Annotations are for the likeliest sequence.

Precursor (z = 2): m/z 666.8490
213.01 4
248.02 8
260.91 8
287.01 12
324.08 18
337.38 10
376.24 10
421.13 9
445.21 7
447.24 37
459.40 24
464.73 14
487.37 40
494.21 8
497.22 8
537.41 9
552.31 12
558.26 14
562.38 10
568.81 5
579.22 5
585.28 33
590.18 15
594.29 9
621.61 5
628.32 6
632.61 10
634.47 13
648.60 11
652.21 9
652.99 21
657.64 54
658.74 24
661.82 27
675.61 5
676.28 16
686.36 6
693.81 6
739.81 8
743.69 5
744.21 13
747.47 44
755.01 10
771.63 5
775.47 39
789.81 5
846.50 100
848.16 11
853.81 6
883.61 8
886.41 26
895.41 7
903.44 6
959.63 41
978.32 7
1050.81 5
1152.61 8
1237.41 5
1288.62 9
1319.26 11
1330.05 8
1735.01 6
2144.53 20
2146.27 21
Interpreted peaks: 248.02 -> y2 | 260.91 -> b2 | 376.24 -> y3 | 447.24 -> y4 | 459.40 -> a4 | 487.37 -> b4 | 558.26 -> b5 | 562.38 -> y5 | 585.28 -> y11++ | 676.28 -> y6 | 743.69 -> a7 | 771.63 -> b7 | 775.47 -> y7 | 846.50 -> y8 | 886.41 -> b8 | 959.63 -> y9 | 1152.61 -> y11-NH3
Best match: YPIIAVNDAQTK (0.99)
Formula: C60H97N15O19
Monoisotopic mass: 1331.7085 Da
Backbone bonds with an ion: 10 of 11
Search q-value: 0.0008
Protein match: Adenosylhomocysteinase (ahcY, A0A975GNU8)
Measured neutral mass: 1331.683 Da
Residues the ladder does not order: T11-K12

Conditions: The origin of the sample is Desulfonema magnum str. Montpellier. Sample conditions: material: cells; medium: butyrate; extract: whole-cell lysate, in-solution tryptic digest (shotgun). Protease used: trypsin. The mass spectrometer used for acquisition was Bruker Daltonics amaZon series. MS2 resolution: low (0.5 m/z tolerance).